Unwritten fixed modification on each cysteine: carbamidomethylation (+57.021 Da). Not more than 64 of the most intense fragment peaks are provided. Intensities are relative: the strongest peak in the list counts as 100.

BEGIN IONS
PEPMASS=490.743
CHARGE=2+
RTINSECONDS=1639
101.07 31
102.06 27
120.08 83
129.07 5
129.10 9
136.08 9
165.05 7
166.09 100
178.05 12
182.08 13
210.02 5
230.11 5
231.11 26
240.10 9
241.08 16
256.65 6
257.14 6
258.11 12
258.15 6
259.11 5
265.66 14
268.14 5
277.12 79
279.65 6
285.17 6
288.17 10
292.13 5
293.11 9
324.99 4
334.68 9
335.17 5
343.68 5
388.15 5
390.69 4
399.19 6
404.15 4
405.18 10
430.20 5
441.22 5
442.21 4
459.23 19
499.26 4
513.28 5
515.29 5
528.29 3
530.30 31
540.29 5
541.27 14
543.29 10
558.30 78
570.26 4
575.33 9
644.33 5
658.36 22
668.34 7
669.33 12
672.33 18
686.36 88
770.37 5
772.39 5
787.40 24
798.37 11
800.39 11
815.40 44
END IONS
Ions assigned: 101.07 is a1; 102.06 is Imm-E; 120.08 is Imm-F; 166.09 is y1; 230.11 is int. QE-CO; 240.10 is int. QE-H2O; 258.11 is int. QE; 268.14 is b2-NH3; 277.12 is y2-H2O; 279.65 is b5++; 285.17 is b2; 334.68 is b6-H2O++; 335.17 is b6-NH3++; 343.68 is b6++; 399.19 is b7-H2O++; 405.18 is y3-H2O; 441.22 is b4-H2O; 442.21 is b4-NH3; 459.23 is b4; 530.30 is a5; 540.29 is b5-H2O; 541.27 is b5-NH3; 558.30 is b5; 658.36 is a6; 668.34 is b6-H2O; 669.33 is b6-NH3; 686.36 is b6; 787.40 is a7; 798.37 is b7-NH3; 815.40 is b7
Proposed sequence: QRSSVQEF (high)
Formula: C41H65N13O15 | Matched intensity: 74% | Backbone bonds with an ion: 5 of 7 | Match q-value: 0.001 | Source protein: Synaptobrevin homolog YKT6 (YKT6, O15498) | Protein's organism: Homo sapiens | Residues whose order the peaks leave open: Q1-R2

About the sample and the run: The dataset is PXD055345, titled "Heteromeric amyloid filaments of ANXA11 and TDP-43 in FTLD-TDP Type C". Source species: Homo sapiens. Recorded for this sample: material: prefrontal cortex, sarkosyl-insoluble filament extract; clinical group: FTLD-TDP type C; extract: sarkosyl-insoluble, chymotrypsin digest; fraction: 1. Protease for the digest: chymotrypsin. Precursors were fragmented using HCD; instrument: Q Exactive Plus.